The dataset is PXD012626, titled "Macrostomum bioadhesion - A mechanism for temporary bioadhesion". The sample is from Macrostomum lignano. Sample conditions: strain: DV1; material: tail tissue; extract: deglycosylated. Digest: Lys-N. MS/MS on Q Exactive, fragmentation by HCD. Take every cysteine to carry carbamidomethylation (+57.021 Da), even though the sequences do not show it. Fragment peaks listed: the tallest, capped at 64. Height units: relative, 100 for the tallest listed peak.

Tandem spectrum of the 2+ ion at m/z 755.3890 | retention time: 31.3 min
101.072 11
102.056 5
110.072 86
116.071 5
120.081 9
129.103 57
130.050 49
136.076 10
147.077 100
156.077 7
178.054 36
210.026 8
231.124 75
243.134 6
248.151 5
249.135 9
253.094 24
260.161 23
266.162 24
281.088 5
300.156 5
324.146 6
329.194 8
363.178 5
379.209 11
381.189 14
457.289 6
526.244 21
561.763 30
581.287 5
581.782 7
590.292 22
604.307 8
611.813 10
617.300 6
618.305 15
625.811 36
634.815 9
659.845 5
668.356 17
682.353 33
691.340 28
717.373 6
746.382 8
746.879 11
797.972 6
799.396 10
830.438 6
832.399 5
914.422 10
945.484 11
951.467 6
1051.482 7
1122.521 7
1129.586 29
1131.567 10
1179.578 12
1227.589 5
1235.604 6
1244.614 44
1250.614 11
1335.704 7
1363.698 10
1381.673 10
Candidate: KHDGLERDLDALQ
ID confidence: 0.99
Elemental formula: C63H104N20O23
Precursor mass error: +3.4 ppm
Backbone bonds with an ion: 8 of 12
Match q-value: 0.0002
Neutral mass: 1508.763 Da
Order not shown by the fragments: G4-E6, R7-D8, L9-D10
Labelled peaks: y1+ 147.077; Imm-H 110.072; y1-NH3+ 130.050; y11+ 1244.614; b11++ 625.811; b12++ 682.353; y10+ 1129.586; y12++ 691.340; HD internal 253.094; b2+ 266.162; y2+ 260.161; b10++ 590.292; b3+ 381.189; b10+ 1179.578; b11+ 1250.614; precursor-NH3++ 746.879; Imm-Q 101.072; b12+ 1363.698; y12+ 1381.673; b2-NH3+ 249.135; precursor-H2O++ 746.382; a12+ 1335.704; b10-NH3++ 581.782; y7+ 830.438; b11-NH3++ 617.300; y2-NH3+ 243.134; b8+ 951.467; Imm-E 102.056; b2-H2O+ 248.151; GLE internal 300.156; b3-H2O+ 363.178; b10-H2O++ 581.287; y11-NH3+ 1227.589